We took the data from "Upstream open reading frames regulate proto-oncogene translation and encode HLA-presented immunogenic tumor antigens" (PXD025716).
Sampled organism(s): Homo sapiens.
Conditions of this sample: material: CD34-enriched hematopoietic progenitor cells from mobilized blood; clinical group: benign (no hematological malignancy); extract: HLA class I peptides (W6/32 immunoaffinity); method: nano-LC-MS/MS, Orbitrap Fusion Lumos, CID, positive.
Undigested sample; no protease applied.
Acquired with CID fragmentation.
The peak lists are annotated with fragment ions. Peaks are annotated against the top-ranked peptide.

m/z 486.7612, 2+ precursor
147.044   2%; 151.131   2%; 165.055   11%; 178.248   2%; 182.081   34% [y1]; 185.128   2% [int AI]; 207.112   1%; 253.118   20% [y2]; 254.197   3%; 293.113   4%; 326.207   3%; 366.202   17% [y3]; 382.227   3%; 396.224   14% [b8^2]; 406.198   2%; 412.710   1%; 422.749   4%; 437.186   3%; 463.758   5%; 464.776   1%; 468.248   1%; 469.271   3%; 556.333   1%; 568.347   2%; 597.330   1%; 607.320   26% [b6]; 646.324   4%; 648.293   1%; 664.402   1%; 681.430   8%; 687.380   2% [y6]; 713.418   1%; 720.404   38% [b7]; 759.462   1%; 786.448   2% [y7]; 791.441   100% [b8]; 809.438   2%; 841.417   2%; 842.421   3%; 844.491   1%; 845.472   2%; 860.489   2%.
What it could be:
1. DAVHAILAY	99%
Modifications: none; Chemical formula: C45H69N11O13; Theoretical neutral mass: 971.5076 Da; Mass error: +0.2 ppm; Share of listed intensity explained: 75%; Cleavages seen: 5 of 8; Organism: Homo sapiens; Measured neutral mass: 971.508 Da